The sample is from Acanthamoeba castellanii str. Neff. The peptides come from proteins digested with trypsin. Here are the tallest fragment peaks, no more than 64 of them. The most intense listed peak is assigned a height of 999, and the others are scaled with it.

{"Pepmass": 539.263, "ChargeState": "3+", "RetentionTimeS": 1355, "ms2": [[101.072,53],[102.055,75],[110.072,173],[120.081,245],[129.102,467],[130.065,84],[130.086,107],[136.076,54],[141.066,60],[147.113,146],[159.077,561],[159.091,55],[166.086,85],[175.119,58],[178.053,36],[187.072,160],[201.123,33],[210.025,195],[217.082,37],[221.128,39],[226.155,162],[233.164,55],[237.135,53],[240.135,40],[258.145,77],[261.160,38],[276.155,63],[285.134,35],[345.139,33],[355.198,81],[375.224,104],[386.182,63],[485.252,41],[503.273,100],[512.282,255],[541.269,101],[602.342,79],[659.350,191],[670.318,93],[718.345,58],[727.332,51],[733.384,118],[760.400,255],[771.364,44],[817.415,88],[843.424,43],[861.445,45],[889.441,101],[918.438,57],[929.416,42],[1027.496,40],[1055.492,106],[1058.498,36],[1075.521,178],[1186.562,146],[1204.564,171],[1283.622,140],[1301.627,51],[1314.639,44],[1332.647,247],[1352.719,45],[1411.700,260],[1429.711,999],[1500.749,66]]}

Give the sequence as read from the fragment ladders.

The neutral mass is 1614.767 Da for the 3+ precursor at m/z 539.263.

y series, C-terminal residue first, counted from water plus a proton (19.018):
y1 147.113: +128.095 = K
y2 276.155: +129.042 = E
y3 375.224: +99.069 = V
y4 512.282: +137.058 = H
y5 659.350: +147.068 = F
y6 760.400: +101.050 = T
y7 889.441: +129.041 = E
y8 1075.521: +186.080 = W
y9 1204.564: +129.043 = E
y10 1332.647: +128.083 = K
y11 1429.711: +97.064 = P
y12 1500.749: +71.038 = A
Final y -> MH+: 115.03 = D

The matched sequence, DAPKEWETFHVEK, has a theoretical mass of 1614.768 Da.

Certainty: near certain
Identified fragments:
m/z 102.055: E immonium
m/z 110.072: H immonium
m/z 120.081: F immonium
m/z 129.102: y1-H2O
m/z 130.086: y1-NH3
m/z 147.113: y1
m/z 159.077: a2
m/z 159.091: W immonium
m/z 187.072: b2
m/z 226.155: internal PK
m/z 237.135: internal HV
m/z 258.145: y2-H2O
m/z 276.155: y2
m/z 285.134: internal FH
m/z 355.198: internal PKE
m/z 375.224: y3
m/z 386.182: internal TFH
m/z 485.252: internal TFHV
m/z 512.282: y4
m/z 659.350: y5
m/z 670.318: internal PKEWE
m/z 760.400: y6
m/z 771.364: internal PKEWET
m/z 889.441: y7
m/z 1058.498: y8-NH3
m/z 1075.521: y8
m/z 1186.562: y9-H2O
m/z 1204.564: y9
m/z 1314.639: y10-H2O
m/z 1332.647: y10
m/z 1411.700: y11-H2O
m/z 1429.711: y11
m/z 1500.749: y12